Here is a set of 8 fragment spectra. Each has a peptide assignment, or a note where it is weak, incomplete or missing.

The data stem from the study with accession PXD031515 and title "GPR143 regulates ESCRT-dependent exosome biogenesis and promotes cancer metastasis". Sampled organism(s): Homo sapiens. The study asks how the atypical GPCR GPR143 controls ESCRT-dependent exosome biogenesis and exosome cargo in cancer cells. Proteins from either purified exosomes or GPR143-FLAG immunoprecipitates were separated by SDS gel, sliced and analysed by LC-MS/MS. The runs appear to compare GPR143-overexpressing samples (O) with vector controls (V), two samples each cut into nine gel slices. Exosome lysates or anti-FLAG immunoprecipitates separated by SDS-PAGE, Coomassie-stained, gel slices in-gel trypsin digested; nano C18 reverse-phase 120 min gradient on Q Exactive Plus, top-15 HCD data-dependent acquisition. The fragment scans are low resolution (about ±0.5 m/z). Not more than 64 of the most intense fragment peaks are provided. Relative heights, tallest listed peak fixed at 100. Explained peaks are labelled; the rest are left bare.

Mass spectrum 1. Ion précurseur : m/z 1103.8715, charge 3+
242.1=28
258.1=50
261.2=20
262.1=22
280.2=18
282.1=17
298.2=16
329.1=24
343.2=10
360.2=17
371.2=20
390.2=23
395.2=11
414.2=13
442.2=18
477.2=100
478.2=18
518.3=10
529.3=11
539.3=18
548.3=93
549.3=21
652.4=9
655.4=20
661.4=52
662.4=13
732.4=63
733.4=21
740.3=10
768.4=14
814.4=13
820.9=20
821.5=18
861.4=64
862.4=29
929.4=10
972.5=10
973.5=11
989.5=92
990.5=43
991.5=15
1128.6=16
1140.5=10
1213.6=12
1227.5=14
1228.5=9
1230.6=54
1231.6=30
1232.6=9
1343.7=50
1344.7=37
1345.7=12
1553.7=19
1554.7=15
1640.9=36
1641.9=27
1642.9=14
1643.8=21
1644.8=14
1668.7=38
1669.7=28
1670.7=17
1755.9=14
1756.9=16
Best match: unassigned

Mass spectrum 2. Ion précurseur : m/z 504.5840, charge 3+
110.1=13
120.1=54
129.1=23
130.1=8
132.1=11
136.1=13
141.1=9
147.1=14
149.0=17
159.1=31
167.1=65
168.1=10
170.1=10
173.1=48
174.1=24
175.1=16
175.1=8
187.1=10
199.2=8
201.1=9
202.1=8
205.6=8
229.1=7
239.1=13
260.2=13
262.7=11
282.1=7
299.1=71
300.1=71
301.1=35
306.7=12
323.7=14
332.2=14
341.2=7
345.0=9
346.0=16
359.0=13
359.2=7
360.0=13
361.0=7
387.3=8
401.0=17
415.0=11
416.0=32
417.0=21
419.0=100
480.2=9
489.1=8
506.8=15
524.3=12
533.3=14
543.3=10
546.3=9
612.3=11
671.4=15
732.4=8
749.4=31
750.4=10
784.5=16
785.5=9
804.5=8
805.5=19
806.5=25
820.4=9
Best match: not identified

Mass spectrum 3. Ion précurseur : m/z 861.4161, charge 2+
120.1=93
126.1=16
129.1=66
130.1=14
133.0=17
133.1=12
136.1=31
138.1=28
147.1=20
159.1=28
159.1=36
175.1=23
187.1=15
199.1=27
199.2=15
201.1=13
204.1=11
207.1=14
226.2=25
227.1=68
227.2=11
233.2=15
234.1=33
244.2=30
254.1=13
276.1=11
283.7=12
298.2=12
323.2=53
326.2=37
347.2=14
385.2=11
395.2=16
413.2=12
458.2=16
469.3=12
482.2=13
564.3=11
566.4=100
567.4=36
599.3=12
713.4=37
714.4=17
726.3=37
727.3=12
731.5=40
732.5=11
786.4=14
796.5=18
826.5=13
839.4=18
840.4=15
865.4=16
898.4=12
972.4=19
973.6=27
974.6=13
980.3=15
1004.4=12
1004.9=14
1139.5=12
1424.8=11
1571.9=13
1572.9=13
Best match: no reliable match

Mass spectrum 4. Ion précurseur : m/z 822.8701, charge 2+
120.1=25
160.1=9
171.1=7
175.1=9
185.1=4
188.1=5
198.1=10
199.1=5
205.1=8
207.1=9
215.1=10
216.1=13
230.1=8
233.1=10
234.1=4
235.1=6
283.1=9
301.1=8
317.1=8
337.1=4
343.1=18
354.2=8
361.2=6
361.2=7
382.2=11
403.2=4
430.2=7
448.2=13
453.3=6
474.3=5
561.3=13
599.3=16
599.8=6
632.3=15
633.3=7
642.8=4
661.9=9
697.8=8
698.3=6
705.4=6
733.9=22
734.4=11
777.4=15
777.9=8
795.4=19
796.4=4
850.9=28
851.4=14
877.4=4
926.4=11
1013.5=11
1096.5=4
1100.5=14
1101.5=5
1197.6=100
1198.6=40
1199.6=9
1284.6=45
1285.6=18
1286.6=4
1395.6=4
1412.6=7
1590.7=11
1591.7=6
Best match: no reliable match

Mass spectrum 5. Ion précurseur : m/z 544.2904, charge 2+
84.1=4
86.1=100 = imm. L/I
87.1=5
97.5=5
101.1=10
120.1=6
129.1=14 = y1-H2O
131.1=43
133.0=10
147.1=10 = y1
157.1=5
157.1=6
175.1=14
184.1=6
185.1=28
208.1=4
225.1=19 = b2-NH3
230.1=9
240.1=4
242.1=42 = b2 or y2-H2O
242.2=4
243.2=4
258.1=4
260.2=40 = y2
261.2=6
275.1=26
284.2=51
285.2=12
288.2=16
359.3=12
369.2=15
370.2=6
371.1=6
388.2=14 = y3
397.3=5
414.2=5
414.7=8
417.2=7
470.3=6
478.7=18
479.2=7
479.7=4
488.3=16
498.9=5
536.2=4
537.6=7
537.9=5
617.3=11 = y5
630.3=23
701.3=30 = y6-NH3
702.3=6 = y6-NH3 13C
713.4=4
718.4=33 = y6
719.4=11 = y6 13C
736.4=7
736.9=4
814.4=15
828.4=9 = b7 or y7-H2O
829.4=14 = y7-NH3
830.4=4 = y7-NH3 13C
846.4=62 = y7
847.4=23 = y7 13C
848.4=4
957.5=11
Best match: (+42.01)-QAQTQTQLK (90%); else LQQTEAELR (5%)
Modifications: acetylation on the N-terminus
Elemental formula: C45H78N14O17

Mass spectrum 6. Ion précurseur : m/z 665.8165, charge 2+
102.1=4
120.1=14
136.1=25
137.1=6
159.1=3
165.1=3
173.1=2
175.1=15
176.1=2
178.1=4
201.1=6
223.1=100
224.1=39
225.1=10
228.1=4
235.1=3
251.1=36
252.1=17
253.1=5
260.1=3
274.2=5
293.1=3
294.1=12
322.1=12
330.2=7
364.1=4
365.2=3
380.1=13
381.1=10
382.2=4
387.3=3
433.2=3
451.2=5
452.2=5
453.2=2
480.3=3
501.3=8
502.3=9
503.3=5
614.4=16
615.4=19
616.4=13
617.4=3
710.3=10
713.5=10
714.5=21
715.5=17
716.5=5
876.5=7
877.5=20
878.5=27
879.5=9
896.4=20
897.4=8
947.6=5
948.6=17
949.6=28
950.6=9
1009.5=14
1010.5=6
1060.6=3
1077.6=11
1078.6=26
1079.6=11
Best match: not identified

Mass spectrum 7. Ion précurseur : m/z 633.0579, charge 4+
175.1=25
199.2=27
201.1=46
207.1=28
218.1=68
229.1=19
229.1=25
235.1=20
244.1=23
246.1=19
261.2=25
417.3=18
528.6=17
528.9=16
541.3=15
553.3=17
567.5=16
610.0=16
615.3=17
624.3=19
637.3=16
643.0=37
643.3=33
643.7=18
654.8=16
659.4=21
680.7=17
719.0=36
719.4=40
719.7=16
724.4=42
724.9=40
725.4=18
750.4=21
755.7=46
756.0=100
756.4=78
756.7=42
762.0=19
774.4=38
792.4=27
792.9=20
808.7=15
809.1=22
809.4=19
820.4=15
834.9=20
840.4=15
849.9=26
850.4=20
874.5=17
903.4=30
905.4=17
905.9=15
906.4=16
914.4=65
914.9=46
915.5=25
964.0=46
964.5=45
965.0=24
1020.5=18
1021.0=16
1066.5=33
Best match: no peptide assigned

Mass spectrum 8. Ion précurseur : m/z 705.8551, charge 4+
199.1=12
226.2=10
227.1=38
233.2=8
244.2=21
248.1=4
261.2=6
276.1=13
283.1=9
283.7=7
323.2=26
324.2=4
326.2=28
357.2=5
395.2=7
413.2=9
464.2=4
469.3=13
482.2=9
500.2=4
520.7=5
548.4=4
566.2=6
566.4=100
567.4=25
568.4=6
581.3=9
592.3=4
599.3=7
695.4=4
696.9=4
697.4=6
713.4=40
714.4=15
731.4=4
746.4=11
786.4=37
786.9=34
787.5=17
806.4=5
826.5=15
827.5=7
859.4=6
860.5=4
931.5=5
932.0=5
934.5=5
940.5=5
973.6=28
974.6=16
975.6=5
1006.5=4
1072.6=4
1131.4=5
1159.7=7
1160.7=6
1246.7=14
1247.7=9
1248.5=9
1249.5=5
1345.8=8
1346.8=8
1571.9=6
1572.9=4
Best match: none found